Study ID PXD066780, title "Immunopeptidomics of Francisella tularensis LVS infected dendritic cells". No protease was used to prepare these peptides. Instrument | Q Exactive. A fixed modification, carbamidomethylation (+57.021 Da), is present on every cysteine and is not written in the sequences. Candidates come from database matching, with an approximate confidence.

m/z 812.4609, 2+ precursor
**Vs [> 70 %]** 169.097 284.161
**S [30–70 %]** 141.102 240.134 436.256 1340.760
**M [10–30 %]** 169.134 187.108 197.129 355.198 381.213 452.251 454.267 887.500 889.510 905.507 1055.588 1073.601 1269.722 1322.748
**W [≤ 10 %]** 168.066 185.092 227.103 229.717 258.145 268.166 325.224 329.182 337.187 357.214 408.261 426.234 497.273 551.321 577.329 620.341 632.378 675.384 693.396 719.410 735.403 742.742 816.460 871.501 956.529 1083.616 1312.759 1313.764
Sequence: EKPVPAAPVPSPVAPAP [strong, 95%]
Modified residues: none; Precursor error: +2.5 ppm; Bond coverage: 10 of 16; Order not fixed by the main ion series: E1-K2, P8-V9, P10-S11, P12-V13, A16-P17
Labelled peaks:
* 169.097 = y2-H2O+
* 284.161 = y3+
* 1340.760 = b14+
* 240.134 = b2-H2O+
* 436.256 = b4-H2O+
* 355.198 = b3+
* 1269.722 = b13+
* 187.108 = y2+
* 889.510 = b9+
* 169.134 = int(PV-CO)
* 1073.601 = b11+
* 454.267 = b4+
* 197.129 = int(PV)
* 452.251 = int(PSPVA)
* 381.213 = int(PVPS)
* 1055.588 = b11-H2O+
* 1322.748 = b14-H2O+
* 675.384 = b7-H2O+
* 620.341 = y7-H2O+
* 268.166 = int(VPA)
* 735.403 = y8+
* 871.501 = b9-H2O+
* 719.410 = b15++
* 816.460 = y9-H2O+
* 551.321 = b5+
* 693.396 = b7+
* 1312.759 = a14+
* 185.092 = int(PS)
* 325.224 = int(KPV)
* 337.187 = b3-H2O+
* 258.145 = b2+